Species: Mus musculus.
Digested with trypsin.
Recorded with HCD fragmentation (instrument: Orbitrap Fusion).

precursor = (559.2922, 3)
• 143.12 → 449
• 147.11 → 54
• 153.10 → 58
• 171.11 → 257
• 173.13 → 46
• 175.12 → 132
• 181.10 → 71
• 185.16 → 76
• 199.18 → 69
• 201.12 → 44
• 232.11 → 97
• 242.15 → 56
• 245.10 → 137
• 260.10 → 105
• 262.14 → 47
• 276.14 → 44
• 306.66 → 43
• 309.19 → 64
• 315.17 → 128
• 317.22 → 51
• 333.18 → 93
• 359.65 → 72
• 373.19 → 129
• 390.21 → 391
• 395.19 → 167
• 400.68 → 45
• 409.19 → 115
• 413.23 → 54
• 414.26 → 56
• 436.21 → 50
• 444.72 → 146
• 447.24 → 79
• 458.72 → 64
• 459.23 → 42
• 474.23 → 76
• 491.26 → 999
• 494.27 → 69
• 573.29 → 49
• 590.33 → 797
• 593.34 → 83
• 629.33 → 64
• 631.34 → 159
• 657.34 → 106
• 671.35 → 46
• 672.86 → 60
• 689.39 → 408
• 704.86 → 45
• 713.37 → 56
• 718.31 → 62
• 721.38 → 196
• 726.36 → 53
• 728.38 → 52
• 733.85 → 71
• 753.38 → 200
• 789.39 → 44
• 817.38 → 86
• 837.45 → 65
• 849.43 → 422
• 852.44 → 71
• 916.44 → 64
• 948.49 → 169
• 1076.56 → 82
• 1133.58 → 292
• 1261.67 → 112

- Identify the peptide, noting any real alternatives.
  VAPM[+15.9949]KGQVC[+57.0215]VVTGASR
Est. probability: 99%

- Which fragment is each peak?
  a(2): 143.12
b(2)-18: 153.10
b(2): 171.11
y(1): 175.12
VT internal: 201.12
VC[+57.0215]-28 internal: 232.11
PM[+15.9949] internal: 245.10
VC[+57.0215] internal: 260.10
M[+15.9949]K internal: 276.14
PM[+15.9949]K internal: 373.19
y(4): 390.21
y(5)-17: 474.23
y(5): 491.26
y(6): 590.33
y(12)^2+: 631.34
PM[+15.9949]KGQV internal: 657.34
y(13)-64^2+: 672.86
y(7): 689.39
y(13)^2+: 704.86
y(14)-64^2+: 721.38
b(7): 728.38
y(14)^2+: 753.38
y(8): 849.43
y(9): 948.49
y(10): 1076.56
y(11): 1133.58
y(12): 1261.67

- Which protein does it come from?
  Dehydrogenase/reductase SDR family member 1 (Dhrs1, Q99L04), residues 2 to 17.

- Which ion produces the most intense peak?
  What appears at m/z 491.26 is y(5), namely the last 5 residues (TGASR), charge 1+.